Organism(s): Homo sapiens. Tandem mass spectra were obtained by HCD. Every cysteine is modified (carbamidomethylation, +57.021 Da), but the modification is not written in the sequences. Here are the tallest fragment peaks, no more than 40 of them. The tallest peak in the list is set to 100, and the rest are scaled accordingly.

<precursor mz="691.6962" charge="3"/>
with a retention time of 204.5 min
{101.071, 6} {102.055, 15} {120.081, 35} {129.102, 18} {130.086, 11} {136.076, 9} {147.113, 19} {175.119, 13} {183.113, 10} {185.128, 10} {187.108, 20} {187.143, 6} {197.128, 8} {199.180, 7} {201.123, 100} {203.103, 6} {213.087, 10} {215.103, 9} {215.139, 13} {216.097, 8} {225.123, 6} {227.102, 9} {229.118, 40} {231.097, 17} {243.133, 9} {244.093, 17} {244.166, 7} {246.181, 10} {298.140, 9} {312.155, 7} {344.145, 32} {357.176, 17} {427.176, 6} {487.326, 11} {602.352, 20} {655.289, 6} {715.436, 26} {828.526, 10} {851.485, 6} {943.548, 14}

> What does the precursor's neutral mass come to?
2072.067 Da, i.e. (m/z − 1.00728) × 3.

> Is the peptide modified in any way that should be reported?
None to report.

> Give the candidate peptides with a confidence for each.
DLDVTELTNEDLLDQLVK (prob. 0.99)

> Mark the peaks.
201.123: a2, 229.118: b2, 344.145: b3, 715.436: y6, 602.352: y5, 187.108: DV-CO internal, 147.113: y1, 129.102: y1-H2O, 244.093: NE internal, 357.176: LDQ internal, 231.097: TE internal, 102.055: Imm-E, 943.548: y8, 215.139: LT internal, 130.086: y1-NH3, 487.326: y4, 246.181: y2, 213.087: TE-H2O internal, 828.526: y7, 215.103: DV internal, 243.133: EL internal, 216.097: TN internal, 197.128: LT-H2O internal, 244.166: y4²⁺, 225.123: EL-H2O internal, 203.103: TE-CO internal, 101.071: Imm-Q, 187.143: LT-CO internal, 655.289: b6-H2O

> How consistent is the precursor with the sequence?
The expected m/z is 691.6914, making the error +6.9 ppm.